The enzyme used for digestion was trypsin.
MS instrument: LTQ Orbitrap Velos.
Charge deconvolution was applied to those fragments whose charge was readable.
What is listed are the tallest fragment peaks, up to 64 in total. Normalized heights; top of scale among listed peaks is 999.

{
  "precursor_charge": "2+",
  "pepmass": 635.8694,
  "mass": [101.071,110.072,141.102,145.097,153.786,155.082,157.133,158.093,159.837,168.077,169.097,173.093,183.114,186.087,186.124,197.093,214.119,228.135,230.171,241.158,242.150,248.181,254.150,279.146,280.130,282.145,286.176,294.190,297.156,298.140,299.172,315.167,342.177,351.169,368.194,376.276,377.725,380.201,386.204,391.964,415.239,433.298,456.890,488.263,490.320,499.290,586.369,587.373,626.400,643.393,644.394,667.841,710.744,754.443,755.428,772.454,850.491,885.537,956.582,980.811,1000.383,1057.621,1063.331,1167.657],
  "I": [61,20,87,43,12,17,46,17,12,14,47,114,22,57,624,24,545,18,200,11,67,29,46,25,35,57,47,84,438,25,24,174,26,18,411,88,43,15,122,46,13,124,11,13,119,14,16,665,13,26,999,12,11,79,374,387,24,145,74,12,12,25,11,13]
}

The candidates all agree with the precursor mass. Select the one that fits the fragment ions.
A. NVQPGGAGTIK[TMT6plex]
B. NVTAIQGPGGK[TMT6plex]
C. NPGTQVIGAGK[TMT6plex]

Best fit: B
Count of matched b and y ions: 4 for A, 13 for B and 2 for C.

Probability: 99%
Fragment annotation:
- 644.394: y5
- 587.373: y4
- 186.124: a2
- 214.119: b2
- 297.156: b3-H2O
- 368.194: b4-H2O
- 772.454: y6
- 755.428: y6-NH3
- 230.171: tag ion
- 315.167: b3
- 885.537: y7
- 433.298: y2
- 386.204: b4
- 490.320: y3
- 173.093: int TA
- 376.276: y1
- 956.582: y8
- 242.150: int IQ
- 101.071: imm(Q)
- 186.087: int QG
- 286.176: int TAI
- 145.097: int TA-CO
- 298.140: b3-NH3
- 1057.621: y9
- 197.093: b2-NH3
- 299.172: int IQG
- 155.082: int GP
- 158.093: int QG-CO
- 499.290: b5